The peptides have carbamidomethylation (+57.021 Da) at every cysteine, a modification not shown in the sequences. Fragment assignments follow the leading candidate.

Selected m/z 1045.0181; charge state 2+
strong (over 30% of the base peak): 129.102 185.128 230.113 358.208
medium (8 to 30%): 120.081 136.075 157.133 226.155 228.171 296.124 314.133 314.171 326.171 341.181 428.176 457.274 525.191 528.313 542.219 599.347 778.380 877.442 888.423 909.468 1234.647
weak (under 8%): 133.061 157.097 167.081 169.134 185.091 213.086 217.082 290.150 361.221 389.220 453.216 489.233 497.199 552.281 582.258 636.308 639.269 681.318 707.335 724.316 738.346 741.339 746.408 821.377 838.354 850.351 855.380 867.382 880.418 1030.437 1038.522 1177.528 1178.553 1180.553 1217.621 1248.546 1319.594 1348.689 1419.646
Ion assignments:
120.081  Imm-F
133.061  y1
136.075  Imm-Y
157.097  int(PS-CO)
157.133  a2
167.081  int(PS-H2O)
185.091  int(PS)
185.128  b2
213.086  y2-NH3
217.082  int(SE)
226.155  int(KP)
228.171  int(VK)
230.113  y2
290.150  int(FAA)
296.124  int(EPS-H2O)
314.133  int(EPS)
314.171  b3
326.171  int(PVE)
341.181  y3-NH3
358.208  y3
389.220  int(FAAV)
428.176  int(PSEN)
453.216  int(YFAA)
457.274  y4
489.233  int(PVEY)
528.313  y5
542.219  int(PSENN)
599.347  y6
639.269  int(PSENNP)
707.335  int(PVEYFA)
724.316  b7-NH3
741.339  b7
746.408  y7
838.354  b8-NH3
855.380  b8
888.423  y16++
909.468  y8
1038.522  y9
1180.553  b11
1217.621  y11-NH3
1234.647  y11
1348.689  y12
Matches:
#1 LAEPSENNPVEYFAAVKPN	0.99
PTMs: none
Mass error: +2.5 ppm
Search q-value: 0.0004
Termini: one end was not made by the enzyme
Order not fixed by the main ion series: L1-A2, P4-N7, P9-V10

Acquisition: Enzymatic digestion was performed using trypsin. For these measurements the instrument was Q Exactive and fragmentation was done by HCD.